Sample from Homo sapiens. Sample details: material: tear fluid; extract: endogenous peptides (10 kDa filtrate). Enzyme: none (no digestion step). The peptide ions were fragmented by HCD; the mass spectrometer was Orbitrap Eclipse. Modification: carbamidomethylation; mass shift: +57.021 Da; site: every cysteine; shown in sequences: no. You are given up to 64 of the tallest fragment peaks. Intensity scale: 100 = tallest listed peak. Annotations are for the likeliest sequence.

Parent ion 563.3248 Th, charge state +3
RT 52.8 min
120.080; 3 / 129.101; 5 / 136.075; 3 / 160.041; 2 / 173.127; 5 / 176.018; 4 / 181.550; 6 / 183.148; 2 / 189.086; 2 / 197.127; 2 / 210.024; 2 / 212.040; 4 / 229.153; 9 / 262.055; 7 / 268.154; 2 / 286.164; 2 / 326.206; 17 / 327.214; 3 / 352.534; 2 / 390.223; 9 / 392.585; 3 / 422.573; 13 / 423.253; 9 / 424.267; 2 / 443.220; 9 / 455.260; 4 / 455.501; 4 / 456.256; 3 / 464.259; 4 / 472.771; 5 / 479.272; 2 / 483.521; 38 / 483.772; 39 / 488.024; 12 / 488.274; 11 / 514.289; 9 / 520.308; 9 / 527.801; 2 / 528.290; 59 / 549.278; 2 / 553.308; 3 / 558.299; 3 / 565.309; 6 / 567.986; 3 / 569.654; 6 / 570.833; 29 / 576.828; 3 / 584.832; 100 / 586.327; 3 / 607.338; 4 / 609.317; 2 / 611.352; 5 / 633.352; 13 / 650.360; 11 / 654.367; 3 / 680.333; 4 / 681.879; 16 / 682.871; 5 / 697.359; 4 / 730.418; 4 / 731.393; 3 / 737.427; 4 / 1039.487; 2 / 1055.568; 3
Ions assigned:
ion	m/z
y2+	229.153
y3+	326.206
y4+	423.253
y5+	520.308
b8++	464.259
b9+	1055.568
b9++	528.290
b10++	584.832
b11++	633.352
b12++	681.879
b13++	730.418
b4-H2O+	479.272
b8-H2O++	455.260
immonium Y	136.075
Match: SRRPYLPGQLPPPPL (fairly confident)
Chemical formula: C79H126N22O19; Matched intensity: 44%; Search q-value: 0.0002; Protein: Opiorphin prepropeptide (OPRPN, Q99935); Order taken from the database: S1-G8, P14-L15